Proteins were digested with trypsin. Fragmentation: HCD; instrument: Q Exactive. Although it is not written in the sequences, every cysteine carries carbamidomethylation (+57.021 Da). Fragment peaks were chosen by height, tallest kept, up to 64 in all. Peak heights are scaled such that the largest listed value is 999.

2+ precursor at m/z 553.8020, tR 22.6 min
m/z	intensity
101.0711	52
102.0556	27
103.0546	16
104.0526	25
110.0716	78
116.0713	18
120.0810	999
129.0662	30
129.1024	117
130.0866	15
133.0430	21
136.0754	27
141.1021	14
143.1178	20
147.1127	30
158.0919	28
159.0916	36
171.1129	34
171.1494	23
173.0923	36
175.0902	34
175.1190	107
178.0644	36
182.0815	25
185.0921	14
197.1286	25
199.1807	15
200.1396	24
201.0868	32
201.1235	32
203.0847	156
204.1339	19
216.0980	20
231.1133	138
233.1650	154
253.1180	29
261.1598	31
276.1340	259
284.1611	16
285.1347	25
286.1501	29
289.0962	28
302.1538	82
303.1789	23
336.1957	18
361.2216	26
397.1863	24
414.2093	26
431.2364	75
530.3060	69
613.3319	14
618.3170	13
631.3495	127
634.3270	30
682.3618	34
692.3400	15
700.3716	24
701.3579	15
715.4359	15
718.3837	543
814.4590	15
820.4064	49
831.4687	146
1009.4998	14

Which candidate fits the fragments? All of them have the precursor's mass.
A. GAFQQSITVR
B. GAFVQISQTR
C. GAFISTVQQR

Best fit: C
b and y ions with a match: 4 for A, 4 for B and 9 for C.

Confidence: secure
Ion assignments: a2 at 101.07; immonium F at 120.08; b2 at 129.07; y1-NH3 at 158.09; y1 at 175.12; IS internal at 201.12; FI-CO internal at 233.17; FI internal at 261.16; b3 at 276.13; y2-NH3 at 286.15; y2 at 303.18; y3-NH3 at 414.21; y3 at 431.24; y4 at 530.31; y5 at 631.35; y6-H2O at 700.37; y6-NH3 at 701.36; y6 at 718.38; y7 at 831.47